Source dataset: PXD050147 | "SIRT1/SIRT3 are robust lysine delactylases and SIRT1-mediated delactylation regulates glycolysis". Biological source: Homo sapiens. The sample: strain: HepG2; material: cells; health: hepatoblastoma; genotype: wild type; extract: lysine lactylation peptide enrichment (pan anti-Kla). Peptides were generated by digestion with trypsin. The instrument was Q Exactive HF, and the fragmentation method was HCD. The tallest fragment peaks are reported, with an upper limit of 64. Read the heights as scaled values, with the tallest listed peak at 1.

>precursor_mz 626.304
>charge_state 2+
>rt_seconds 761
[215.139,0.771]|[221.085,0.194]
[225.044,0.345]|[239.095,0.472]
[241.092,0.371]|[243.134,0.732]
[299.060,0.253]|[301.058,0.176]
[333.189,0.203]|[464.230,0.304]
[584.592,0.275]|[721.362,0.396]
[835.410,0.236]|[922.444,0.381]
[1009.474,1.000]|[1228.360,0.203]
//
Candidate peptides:
#1 LESSNGK[Lactyl]MASR (prob. 90%)
PTMs: lactylation on K7; Molecular formula: C49H86N16O20S; Monoisotopic mass: 1250.5925 Da; Explained intensity: 64%; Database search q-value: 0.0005; Organism: Homo sapiens; Order not fixed by the main ion series: L1-E2, G6-K7, A9-R11
Annotation: 215.139 (a2); 243.134 (b2); 333.189 (y3); 464.230 (y4); 721.362 (y6); 835.410 (y7); 922.444 (y8); 1009.474 (y9)